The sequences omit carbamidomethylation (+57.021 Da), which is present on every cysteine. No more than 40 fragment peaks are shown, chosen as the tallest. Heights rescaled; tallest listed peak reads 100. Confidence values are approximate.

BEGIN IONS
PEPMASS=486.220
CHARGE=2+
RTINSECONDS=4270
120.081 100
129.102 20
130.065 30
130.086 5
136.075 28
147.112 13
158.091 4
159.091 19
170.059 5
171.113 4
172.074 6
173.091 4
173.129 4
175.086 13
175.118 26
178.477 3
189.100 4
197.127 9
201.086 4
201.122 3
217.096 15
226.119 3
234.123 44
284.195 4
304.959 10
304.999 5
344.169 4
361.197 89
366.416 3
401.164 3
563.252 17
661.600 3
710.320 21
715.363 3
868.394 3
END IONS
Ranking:
1. NFFSDWR (high)
Intensity explained: 61% | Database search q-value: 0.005 | Protein's organism: Mus musculus | Precursor neutral mass: 970.425 Da | Order taken from the database: N1-F2, S4-D5
Peak labels:
immonium F: 120.081
y(1)-NH3+: 158.091
immonium W: 159.091
y(1)+: 175.118
a(2)+: 234.123
y(2)-NH3+: 344.169
y(2)+: 361.197
y(4)+: 563.252
y(5)+: 710.320

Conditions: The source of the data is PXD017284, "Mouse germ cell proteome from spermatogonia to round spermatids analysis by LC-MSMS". Biological source: Mus musculus. Sample conditions: material: male germ cells; fraction: fraction 3. Peptides were produced with trypsin as the protease. Instrument and fragmentation method: Q Exactive HF, HCD.